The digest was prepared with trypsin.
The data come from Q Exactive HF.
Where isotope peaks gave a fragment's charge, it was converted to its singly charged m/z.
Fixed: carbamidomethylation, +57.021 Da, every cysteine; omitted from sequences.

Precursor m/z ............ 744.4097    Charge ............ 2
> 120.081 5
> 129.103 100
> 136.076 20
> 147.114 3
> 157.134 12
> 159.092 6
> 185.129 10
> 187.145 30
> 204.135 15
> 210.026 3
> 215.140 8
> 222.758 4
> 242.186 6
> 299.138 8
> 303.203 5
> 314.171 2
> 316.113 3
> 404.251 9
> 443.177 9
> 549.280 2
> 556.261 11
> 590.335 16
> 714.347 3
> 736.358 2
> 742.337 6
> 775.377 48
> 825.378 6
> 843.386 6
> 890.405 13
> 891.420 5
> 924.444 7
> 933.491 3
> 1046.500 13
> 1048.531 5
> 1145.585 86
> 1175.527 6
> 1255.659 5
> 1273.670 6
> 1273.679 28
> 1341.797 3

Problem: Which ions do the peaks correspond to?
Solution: y1 +K 147.11, y2 +G 204.14, y3 +V 303.20, y4 +T 404.25, y5 +W 590.34, y9 1048.53, y10 +P 1145.59, y11 +K 1273.68, b2 +TL 215.14, y1-H2O 129.10, y11-H2O 1255.66, a2 187.15, internal LK 242.19, internal PDTE 443.18, internal PDTEI 556.26, internal PDTEIW 742.34, immonium W 159.09

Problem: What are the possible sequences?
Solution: TLKPDTEIWTVGK
Conf.: 99%

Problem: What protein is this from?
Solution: CENP-V/GFA domain-containing protein (BJF96_g9300, A0A2J8DU20), residues 107 to 119.

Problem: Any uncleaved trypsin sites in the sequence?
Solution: No missed cleavages.

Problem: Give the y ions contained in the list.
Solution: y1, y2, y3, y4, y5, y9, y10 and y11.

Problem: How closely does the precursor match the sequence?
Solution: Error +1.1 ppm vs. calculated m/z 744.4088.